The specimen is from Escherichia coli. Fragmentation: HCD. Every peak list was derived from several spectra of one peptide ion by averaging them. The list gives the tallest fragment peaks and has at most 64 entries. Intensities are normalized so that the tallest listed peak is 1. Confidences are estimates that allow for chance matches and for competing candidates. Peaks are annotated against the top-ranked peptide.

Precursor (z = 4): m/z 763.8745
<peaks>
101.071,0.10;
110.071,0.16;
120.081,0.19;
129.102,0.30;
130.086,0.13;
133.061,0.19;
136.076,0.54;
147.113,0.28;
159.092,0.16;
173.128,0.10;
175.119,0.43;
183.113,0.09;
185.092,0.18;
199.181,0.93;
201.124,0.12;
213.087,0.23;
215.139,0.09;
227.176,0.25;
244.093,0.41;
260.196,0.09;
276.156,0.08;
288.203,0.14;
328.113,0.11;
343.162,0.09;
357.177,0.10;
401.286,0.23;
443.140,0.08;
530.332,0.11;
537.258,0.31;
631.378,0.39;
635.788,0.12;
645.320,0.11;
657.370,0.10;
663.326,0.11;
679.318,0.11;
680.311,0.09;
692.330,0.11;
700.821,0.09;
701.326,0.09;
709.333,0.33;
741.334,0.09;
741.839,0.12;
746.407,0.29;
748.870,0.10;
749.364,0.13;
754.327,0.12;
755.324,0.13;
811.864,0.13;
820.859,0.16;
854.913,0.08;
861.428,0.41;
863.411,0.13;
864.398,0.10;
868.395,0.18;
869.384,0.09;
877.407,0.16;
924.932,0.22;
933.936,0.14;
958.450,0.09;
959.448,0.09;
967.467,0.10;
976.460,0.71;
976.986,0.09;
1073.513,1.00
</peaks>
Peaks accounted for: 175.119 (y1 +R) | 288.203 (y2 +L) | 401.286 (y3 +L) | 530.332 (y4 +E) | 631.378 (y5 +T) | 746.407 (y6 +D) | 861.428 (y7 +D) | 976.460 (y8 +D) | 1073.513 (y9 +P) | 537.258 (y9^2+) | 227.176 (b2 +LI) | 864.398 (b8) | 748.870 (b13^2+) | 854.913 (b15^2+ +PD) | 933.936 (b17^2+ +AS) | 958.450 (y8-18) | 959.448 (b9-18) | 924.932 (b17-18^2+) | 199.181 (a2) | 173.128 (int. SI-28) | 183.113 (int. SI-18) | 185.092 (int. PD-28) | 201.124 (int. SI) | 213.087 (int. PD) | 244.093 (int. DQ) | 328.113 (int. PDD) | 343.162 (int. DQV) | 357.177 (int. IDQ) | 443.140 (int. PDDD) | 101.071 (immonium Q) | 136.076 (immonium Y) | 749.364 (b13^2+ isotope)
Best candidate: LIDQVEGALYEVKPDASIPDDDTELLR + a potassium ion in place of a proton (+37.956 Da) (site open)
Probability: 99%
From protein: Anti-adapter protein IraP (iraP, P0AAN9) | Protein positions: 48-74 | Protein's organism: Escherichia coli